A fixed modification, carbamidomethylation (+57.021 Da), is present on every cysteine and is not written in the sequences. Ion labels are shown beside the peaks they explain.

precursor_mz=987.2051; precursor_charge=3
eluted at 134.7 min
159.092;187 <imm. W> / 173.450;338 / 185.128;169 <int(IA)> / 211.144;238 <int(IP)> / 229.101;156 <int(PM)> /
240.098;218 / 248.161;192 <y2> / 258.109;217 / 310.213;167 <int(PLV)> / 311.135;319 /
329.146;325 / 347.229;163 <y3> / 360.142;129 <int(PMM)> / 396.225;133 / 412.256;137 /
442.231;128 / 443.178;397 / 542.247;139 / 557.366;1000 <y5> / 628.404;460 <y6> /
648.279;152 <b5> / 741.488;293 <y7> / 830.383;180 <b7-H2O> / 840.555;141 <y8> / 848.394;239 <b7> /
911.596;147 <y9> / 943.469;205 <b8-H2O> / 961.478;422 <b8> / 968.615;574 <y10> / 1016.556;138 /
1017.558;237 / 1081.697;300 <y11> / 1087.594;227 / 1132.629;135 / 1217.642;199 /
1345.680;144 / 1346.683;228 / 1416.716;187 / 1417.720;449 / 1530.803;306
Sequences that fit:
- FGWQESLIPMMTVSTGIIGAVIAPLVTK - 90%
Mods: none
Bonds covered: 12 of 27
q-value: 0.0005
Source protein: LrgB-like protein (lrgB, D5REK9)
Location: 148-175
Organism: Fusobacterium nucleatum
Order not fixed by the main ion series: F1-E5, S6-L7, P9-I17, P24-L25, T27-K28
Likely interfering peptide: EQAIIAEEAGAVAVMALER [z=2] - b2 258.11, b3 329.15, b4 442.23, y10 1016.56, y11 1087.59, y13 1345.68, y14 1416.72

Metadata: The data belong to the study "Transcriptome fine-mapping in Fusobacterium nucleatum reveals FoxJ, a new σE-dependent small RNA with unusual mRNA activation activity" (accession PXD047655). organism=Fusobacterium nucleatum subsp. nucleatum ATCC 23726. Experimental condition: strain: ATCC 23726; material: cells; genome: NZ_CP028109.1. The peptides come from proteins digested with trypsin. Acquisition details: instrument Orbitrap Fusion, fragmentation HCD.